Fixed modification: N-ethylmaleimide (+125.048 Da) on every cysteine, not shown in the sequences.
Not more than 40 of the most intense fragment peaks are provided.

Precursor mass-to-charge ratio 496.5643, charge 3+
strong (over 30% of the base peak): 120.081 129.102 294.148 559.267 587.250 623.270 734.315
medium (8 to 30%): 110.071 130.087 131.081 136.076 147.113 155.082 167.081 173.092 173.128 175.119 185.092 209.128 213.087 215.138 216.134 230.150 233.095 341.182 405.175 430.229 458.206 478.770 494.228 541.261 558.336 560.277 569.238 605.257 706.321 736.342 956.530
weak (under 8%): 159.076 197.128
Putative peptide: EMSKEFIEAEM(ox)K (confident)
Modifications: oxidation on M11 | Elemental formula: C63H102N14O23S2 | Monoisotopic mass: 1486.6684 Da | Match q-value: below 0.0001 | Taxon: Rattus norvegicus | Measured neutral mass: 1486.671 Da | Order taken from the database: E1-E5, F6-I7, A9-E10
Fragment matches: F immonium (120.081); y1-H2O (129.102); y1-NH3 (130.087); y1 (147.113); internal-SK (216.134); y2-CH4SO (230.150); a2 (233.095); y2 (294.148); y4-CH4SO (430.229); b4-H2O (458.206); y4 (494.228); b5-H2O (587.250); b5 (605.257); y5 (623.270); b6-H2O (734.315)

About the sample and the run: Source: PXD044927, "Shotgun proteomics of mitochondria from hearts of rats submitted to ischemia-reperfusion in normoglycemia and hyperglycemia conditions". Origin (species): Rattus norvegicus. Mitochondria isolated from perfused hearts; proteins briefly run into SDS-PAGE, single band excised, trypsin digested; label-free LC-MS/MS on Q Exactive HF. Experimental condition: material: cardiac mitochondria; treatment: ex vivo ischemia-reperfusion; medium: hyperglycemic Krebs-Henseleit buffer. The enzyme used for digestion was trypsin. The peptides were measured on Q Exactive HF.